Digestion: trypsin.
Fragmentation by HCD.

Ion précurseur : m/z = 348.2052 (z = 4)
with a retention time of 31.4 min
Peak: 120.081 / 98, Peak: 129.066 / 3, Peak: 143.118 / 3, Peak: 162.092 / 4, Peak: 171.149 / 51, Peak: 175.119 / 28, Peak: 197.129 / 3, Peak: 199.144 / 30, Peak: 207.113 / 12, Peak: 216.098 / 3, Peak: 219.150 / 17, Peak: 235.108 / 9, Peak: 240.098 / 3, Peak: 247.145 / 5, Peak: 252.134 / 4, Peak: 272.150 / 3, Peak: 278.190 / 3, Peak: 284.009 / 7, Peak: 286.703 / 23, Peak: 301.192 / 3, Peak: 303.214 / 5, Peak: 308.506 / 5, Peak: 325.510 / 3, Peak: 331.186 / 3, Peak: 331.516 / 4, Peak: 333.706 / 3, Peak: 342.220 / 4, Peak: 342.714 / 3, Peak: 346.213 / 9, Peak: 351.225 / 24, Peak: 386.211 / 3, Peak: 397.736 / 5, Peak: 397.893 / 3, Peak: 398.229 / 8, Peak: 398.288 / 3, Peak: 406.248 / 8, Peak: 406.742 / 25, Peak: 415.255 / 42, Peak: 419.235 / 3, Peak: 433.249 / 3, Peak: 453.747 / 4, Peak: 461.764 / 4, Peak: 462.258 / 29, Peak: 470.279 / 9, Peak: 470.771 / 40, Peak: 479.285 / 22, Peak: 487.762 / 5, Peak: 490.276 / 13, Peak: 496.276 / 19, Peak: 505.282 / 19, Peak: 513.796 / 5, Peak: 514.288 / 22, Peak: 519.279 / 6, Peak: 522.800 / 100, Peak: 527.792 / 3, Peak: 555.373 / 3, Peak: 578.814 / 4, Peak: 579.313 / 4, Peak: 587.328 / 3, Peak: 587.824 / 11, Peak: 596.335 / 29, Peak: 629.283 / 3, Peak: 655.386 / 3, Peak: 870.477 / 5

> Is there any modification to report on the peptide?
No reportable modification.

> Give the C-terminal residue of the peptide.
R = arginine.

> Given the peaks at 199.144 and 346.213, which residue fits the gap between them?
Peak-to-peak difference 147.069; matches phenylalanine (F), residue mass 147.068.

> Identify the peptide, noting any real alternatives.
VVFSQQELRKR (secure, 99%)

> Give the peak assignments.
120.081  imm. F
171.149  a2+
175.119  y1+
199.144  b2+
207.113  int. FS-CO
216.098  int. SQ
219.150  int. VF-CO
235.108  int. FS
247.145  int. VF
278.190  y4-NH3++
286.703  y4++
303.214  y2+
342.220  y5-H2O++
342.714  y5-NH3++
346.213  b3+
351.225  y5++
397.893  y9+++
398.288  int. LRK
406.248  y6-H2O++
406.742  y6-NH3++
415.255  y6++
433.249  b4+
470.279  y7-H2O++
470.771  y7-NH3++
479.285  y7++
513.796  y8-H2O++
514.288  y8-NH3++
522.800  y8++
555.373  y4-NH3+
587.328  y9-H2O++
587.824  y9-NH3++
596.335  y9++